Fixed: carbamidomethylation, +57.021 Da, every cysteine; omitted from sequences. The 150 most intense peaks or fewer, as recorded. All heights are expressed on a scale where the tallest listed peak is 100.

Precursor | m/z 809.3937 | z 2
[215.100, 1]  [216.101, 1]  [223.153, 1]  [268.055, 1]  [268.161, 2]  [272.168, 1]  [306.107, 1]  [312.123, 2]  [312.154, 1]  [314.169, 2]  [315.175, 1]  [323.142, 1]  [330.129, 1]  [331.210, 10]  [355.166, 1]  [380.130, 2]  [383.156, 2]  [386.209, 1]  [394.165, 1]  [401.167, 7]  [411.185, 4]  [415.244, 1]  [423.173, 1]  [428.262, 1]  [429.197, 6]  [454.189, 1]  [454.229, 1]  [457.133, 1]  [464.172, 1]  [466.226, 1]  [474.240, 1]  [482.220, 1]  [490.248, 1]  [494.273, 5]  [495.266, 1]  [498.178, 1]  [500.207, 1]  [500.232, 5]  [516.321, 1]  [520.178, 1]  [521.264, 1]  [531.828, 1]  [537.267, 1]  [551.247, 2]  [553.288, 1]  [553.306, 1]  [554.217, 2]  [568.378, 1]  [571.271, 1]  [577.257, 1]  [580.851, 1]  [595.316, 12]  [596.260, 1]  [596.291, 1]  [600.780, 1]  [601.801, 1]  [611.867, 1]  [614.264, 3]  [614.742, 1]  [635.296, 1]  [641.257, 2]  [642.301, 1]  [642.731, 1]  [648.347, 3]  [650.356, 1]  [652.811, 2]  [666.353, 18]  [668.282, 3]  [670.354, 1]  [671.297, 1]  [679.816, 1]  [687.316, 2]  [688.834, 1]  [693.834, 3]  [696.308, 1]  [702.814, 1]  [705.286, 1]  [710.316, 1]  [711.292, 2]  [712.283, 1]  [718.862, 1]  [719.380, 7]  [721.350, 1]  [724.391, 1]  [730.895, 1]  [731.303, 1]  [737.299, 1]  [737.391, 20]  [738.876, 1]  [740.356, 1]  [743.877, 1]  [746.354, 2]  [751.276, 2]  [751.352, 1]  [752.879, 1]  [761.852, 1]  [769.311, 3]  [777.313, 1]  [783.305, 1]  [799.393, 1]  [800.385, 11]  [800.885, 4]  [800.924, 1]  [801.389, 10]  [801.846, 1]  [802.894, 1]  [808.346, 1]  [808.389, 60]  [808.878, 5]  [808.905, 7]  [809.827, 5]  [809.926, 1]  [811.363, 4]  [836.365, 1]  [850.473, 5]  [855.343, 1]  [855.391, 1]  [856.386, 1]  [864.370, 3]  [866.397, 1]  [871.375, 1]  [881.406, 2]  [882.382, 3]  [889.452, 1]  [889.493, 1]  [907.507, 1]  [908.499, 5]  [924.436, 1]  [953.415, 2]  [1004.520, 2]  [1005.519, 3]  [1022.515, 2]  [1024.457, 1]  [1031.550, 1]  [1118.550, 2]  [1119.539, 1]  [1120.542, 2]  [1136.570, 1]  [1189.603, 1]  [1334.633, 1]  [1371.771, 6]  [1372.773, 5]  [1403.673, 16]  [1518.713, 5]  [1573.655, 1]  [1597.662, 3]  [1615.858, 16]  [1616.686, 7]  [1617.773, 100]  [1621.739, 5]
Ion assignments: 331.210 (y3 +GVR); 494.273 (y4 +Y); 595.316 (y5 +T); 666.353 (y6 +A); 737.391 (y7 +A); 850.473 (y8 +L); 907.507 (y9 +G); 1004.520 (y10 +N[-17.0265]); 1118.550 (y11 +N); 1189.603 (y12 +A); 652.811 (y13(2+) +D); 1403.673 (y14 +V); 1518.713 (y15 +D); 215.100 (b2 +VD); 314.169 (b3 +V); 429.197 (b4 +D); 500.232 (b5 +A); 614.264 (b6 +N); 711.292 (b7 +N[-17.0265]); 881.406 (b9 +GL); 648.347 (y6-H2O); 719.380 (y7-H2O); 889.493 (y9-H2O); 693.834 (y14-NH3(2+)); 751.352 (y15-NH3(2+)); 411.185 (b4-H2O); 482.220 (b5-H2O); 596.260 (b6-H2O); 751.276 (b8-NH3); 864.370 (b9-NH3); 800.385 (parent-H2O(2+)); 1617.773 (parent); 330.129 (int. DVD); 401.167 (int. DVDA); 315.175 (b3 M+1); 800.885 (parent-H2O(2+) M+1)
Peptide call: VDVDANN[-17.0265]GLAATYGVR [toss-up, 60%]; VDVDAN[-17.0265]NGLAATYGVR [long shot, 10%]
These differ only in where the modification sits.
Measured neutral mass: 1616.773 Da

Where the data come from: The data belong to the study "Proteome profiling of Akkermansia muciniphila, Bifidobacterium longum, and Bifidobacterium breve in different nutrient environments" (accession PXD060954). Material from Akkermansia muciniphila ATCC BAA-835 was analysed. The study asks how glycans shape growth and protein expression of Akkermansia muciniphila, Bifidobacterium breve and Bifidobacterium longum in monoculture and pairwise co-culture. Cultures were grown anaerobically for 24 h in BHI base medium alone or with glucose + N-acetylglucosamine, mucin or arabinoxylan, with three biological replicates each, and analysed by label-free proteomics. Recorded for this sample: strain: ATCC BAA-835; treatment: monoculture; medium: BHI base medium; material: cell pellet; time: 24 h. Proteins were digested with trypsin. The peptides were measured on timsTOF Pro.